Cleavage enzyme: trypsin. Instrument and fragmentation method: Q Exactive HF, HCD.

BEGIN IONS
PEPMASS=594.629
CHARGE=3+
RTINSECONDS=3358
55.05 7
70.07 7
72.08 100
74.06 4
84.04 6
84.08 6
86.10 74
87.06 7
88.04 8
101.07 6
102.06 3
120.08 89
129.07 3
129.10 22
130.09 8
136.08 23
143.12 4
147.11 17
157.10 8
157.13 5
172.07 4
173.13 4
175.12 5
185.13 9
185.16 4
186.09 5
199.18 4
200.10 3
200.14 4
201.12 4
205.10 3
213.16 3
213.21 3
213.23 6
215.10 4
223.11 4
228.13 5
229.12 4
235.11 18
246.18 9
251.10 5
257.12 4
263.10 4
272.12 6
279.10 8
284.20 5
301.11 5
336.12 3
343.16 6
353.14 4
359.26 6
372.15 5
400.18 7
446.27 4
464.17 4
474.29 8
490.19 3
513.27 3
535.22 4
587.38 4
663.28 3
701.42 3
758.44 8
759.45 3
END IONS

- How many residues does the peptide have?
  Length: 17 residues.

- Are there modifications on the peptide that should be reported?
  No, none.

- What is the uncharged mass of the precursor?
  1780.865 Da; that is (m/z − 1.00728) times 3.

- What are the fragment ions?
  m/z 72.08: immonium V
m/z 74.06: y(1)^2+
m/z 84.04: immonium Q-17
m/z 84.08: immonium K-17
m/z 86.10: immonium L/I
m/z 87.06: immonium N
m/z 88.04: immonium D
m/z 101.07: immonium Q
m/z 120.08: immonium F
m/z 129.07: int AG
m/z 129.10: y(1)-18
m/z 130.09: y(1)-17
m/z 136.08: immonium Y
m/z 147.11: y(1)
m/z 157.10: int GV
m/z 172.07: int GN
m/z 185.16: int IV-28
m/z 186.09: int GQ
m/z 200.10: int QA
m/z 200.14: int NI-28
m/z 201.12: int ID-28
m/z 205.10: int FG
m/z 213.16: int IV
m/z 215.10: int VD
m/z 228.13: int NI
m/z 229.12: int ID
m/z 235.11: int DF-28
m/z 246.18: y(2)
m/z 251.10: a(2)
m/z 257.12: int GQA
m/z 263.10: int DF
m/z 272.12: int GVD
m/z 279.10: b(2)
m/z 301.11: int DGQ
m/z 336.12: b(3)
m/z 343.16: int NID
m/z 359.26: y(3)
m/z 372.15: int DGQA
m/z 400.18: int GNID
m/z 464.17: b(4)
m/z 474.29: y(4)
m/z 535.22: b(5)
m/z 587.38: y(5)
m/z 663.28: b(7)
m/z 701.42: y(6)
m/z 758.44: y(7)

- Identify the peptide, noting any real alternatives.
  YDGQAAGVDFGNIDIVK
ID confidence: 0.99
Alternatives: none in contention